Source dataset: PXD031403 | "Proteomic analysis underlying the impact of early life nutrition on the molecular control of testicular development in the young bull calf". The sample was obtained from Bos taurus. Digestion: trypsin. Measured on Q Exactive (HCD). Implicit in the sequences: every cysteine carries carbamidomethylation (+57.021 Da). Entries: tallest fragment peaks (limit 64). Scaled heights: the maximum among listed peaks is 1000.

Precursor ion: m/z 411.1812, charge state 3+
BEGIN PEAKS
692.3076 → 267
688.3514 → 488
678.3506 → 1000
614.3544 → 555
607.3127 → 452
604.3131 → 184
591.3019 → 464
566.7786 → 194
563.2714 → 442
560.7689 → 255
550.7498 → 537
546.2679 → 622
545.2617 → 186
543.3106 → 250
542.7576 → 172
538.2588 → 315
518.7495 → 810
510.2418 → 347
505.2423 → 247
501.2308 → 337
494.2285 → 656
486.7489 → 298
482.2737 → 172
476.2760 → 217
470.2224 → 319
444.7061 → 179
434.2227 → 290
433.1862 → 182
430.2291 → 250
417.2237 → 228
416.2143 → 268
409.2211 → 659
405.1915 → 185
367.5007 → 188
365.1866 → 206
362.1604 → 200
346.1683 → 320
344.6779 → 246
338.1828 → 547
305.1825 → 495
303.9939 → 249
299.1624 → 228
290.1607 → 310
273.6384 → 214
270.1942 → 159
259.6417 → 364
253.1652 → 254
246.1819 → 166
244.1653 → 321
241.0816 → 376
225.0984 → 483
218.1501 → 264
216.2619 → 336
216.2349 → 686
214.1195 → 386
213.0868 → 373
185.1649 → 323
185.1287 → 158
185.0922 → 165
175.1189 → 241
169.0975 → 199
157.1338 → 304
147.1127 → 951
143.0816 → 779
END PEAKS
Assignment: MPDM(+15.99)HVNM(+15.99)PK (highly likely); M(+15.99)PDMHVNM(+15.99)PK (less likely)
Too few site-determining ions to place the modification firmly.
PTMs: oxidation on M4 and oxidation on M8; Elemental formula: C50H82N14O16S3; Calculated mass: 1230.5195 Da; Intensity explained: 15%; Cleavages seen: 6 of 9; Protein: AHNAK nucleoprotein (AHNAK, A0A3Q1NE82); Protein positions: 3079-3088; Observed mass: 1230.522 Da
Fragment annotation (first sequence):
BEGIN PEAKS
692.3076 → 267 [?]
688.3514 → 488 [?]
678.3506 → 1000 [?]
614.3544 → 555 [?]
607.3127 → 452 [?]
604.3131 → 184 [y5]
591.3019 → 464 [?]
566.7786 → 194 [?]
563.2714 → 442 [?]
560.7689 → 255 [?]
550.7498 → 537 [y9^2]
546.2679 → 622 [?]
545.2617 → 186 [?]
543.3106 → 250 [?]
542.7576 → 172 [?]
538.2588 → 315 [?]
518.7495 → 810 [y9-64^2]
510.2418 → 347 [?]
505.2423 → 247 [y4]
501.2308 → 337 [?]
494.2285 → 656 [?]
486.7489 → 298 [?]
482.2737 → 172 [?]
476.2760 → 217 [?]
470.2224 → 319 [?]
444.7061 → 179 [y7^2]
434.2227 → 290 [?]
433.1862 → 182 [?]
430.2291 → 250 [?]
417.2237 → 228 [?]
416.2143 → 268 [?]
409.2211 → 659 [?]
405.1915 → 185 [?]
367.5007 → 188 [y9^3]
365.1866 → 206 [?]
362.1604 → 200 [?]
346.1683 → 320 [?]
344.6779 → 246 [?]
338.1828 → 547 [?]
305.1825 → 495 [?]
303.9939 → 249 [?]
299.1624 → 228 [?]
290.1607 → 310 [?]
273.6384 → 214 [?]
270.1942 → 159 [?]
259.6417 → 364 [?]
253.1652 → 254 [?]
246.1819 → 166 [?]
244.1653 → 321 [y2]
241.0816 → 376 [?]
225.0984 → 483 [?]
218.1501 → 264 [?]
216.2619 → 336 [?]
216.2349 → 686 [?]
214.1195 → 386 [?]
213.0868 → 373 [?]
185.1649 → 323 [?]
185.1287 → 158 [?]
185.0922 → 165 [?]
175.1189 → 241 [?]
169.0975 → 199 [?]
157.1338 → 304 [?]
147.1127 → 951 [y1]
143.0816 → 779 [?]
END PEAKS